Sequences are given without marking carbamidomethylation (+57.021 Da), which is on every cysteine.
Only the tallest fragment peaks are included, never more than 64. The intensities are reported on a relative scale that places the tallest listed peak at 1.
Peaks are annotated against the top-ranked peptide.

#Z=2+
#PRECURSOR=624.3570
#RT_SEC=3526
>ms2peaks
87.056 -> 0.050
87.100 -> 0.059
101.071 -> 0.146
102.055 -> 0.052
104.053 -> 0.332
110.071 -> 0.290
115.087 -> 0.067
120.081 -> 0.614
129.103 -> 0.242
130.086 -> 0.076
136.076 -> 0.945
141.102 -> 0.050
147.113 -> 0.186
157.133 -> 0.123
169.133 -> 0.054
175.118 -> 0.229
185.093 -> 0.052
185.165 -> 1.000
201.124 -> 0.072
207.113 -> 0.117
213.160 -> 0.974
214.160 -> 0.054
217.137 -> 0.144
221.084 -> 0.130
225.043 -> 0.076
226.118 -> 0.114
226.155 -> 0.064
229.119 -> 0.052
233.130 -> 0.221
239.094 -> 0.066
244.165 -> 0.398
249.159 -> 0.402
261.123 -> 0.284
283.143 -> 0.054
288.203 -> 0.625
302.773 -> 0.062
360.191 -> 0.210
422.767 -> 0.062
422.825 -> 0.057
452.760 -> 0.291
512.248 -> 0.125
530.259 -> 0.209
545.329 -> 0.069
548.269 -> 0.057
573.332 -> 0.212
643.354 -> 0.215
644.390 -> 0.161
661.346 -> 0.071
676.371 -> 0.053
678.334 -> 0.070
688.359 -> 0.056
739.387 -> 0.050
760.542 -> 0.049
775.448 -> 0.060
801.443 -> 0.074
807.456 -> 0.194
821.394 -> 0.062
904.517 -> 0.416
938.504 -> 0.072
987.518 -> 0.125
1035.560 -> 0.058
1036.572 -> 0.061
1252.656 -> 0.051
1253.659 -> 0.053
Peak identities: {"y_1 +K": 147.113, "y_2 +P": 244.165, "y_5 +STI": 545.329, "y_7 +YV": 807.456, "y_8 +P": 904.517, "y_8 2+": 452.760, "y_9 +M": 1035.560, "b_2 +VL": 213.160, "y_1-H2O": 129.103, "y_1-NH3": 130.086, "y_2-H2O": 226.155, "a_2": 185.165, "int PY-CO": 233.130, "int PY": 261.123, "int PYV": 360.191, "int PYVST": 548.269, "imm(M)": 104.053, "imm(Y)": 136.076, "y_9 M+1": 1036.572}
First choice: VLMPYVSTIPK
P(correct): 0.99
Error: -0.1 ppm; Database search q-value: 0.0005; From protein: Integrin beta-PS (mys, P11584); Position in protein: 233-243

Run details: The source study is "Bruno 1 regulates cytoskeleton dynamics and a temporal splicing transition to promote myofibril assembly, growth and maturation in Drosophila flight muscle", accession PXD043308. Organism(s): Drosophila melanogaster. Recorded for this sample: material: flight muscle. The protease used was trypsin. Tandem mass spectra were obtained on Q Exactive HF by means of HCD fragmentation.